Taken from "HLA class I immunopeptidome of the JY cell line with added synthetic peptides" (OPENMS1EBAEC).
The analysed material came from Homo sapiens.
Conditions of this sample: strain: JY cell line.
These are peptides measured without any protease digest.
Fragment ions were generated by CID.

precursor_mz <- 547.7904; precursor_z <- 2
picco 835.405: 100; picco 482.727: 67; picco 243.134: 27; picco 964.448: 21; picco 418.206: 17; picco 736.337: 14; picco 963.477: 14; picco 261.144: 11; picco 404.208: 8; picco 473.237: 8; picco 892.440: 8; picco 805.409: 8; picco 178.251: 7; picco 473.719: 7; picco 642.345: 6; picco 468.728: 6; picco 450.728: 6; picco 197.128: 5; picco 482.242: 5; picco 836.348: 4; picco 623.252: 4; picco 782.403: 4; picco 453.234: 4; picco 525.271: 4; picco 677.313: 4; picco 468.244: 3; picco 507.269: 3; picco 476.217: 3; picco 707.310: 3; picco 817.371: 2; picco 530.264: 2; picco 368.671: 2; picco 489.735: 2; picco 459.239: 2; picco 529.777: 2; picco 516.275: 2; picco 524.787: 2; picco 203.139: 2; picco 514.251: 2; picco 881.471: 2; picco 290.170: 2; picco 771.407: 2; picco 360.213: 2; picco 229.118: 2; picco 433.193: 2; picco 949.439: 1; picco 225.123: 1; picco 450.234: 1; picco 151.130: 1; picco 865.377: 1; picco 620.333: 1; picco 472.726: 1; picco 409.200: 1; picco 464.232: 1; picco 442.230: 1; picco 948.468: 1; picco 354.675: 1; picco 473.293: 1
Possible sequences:
  KPSESIYSAL (0.90)
Formula: C49H79N11O17
Calculated monoisotopic mass: 1093.5655 Da
Mass error: +0.6 ppm
Bonds covered: 5 of 9
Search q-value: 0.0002
Organism: Homo sapiens
Annotated peaks: y2 = 203.14 | y3 = 290.17 | b4 = 442.23 | y4 = 453.23 | b9-H2O 2+ = 473.24 | b9 2+ = 482.24 | b6 = 642.35 | b7 = 805.41 | b8 = 892.44 | y9-H2O = 948.47 | b9 = 963.48